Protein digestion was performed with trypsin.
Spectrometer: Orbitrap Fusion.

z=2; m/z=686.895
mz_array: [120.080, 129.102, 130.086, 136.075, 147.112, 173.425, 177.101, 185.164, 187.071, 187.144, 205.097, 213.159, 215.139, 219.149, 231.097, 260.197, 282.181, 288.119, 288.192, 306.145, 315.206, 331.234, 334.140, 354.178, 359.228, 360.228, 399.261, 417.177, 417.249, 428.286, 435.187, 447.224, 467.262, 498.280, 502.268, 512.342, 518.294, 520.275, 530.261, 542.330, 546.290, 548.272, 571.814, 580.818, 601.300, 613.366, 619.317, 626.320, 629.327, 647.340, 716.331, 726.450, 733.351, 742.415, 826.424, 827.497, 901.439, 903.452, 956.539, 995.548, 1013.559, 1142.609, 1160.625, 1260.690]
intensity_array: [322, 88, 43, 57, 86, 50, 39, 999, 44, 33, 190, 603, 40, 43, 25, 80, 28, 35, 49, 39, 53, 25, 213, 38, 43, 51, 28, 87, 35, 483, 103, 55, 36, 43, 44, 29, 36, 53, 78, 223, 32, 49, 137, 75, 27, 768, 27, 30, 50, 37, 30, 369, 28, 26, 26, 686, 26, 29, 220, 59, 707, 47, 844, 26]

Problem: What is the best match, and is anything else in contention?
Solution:
* LVFGETIANPALK: confident, 99%

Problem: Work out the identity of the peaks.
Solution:
185.164  a2
1160.625  y11
613.366  y6
1013.559  y10
827.497  y8
213.159  b2
428.286  y4
726.450  y7
120.080  imm(F)
542.330  y5
956.539  y9
334.140  int FGE
205.097  int FG
571.814  y11-H2O^2+
435.187  int FGET
129.102  y1-H2O
147.112  y1
260.197  y2
580.818  y11^2+
995.548  y10-H2O
360.228  b3
629.327  b6-H2O
1142.609  y11-H2O
187.071  int GE
498.280  y10-H2O^2+
130.086  y1-NH3
215.139  int TI
177.101  int FG-CO
354.178  int ANPA
647.340  b6
518.294  a5
288.119  int GET
417.249  b4
187.144  int TI-CO
546.290  b5
282.181  int PAL
742.415  b7-H2O
331.234  y3
231.097  int ET

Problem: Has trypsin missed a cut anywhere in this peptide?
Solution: No missed cleavages.

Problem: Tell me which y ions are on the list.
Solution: y1, y2, y3, y4, y5, y6, y7, y8, y9, y10 and y11.

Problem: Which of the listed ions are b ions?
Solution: b2, b3, b4, b5 and b6.

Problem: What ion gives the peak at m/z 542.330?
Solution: The peak at m/z 542.330 is assigned to y5, which represents the last 5 residues (NPALK), charge 1+.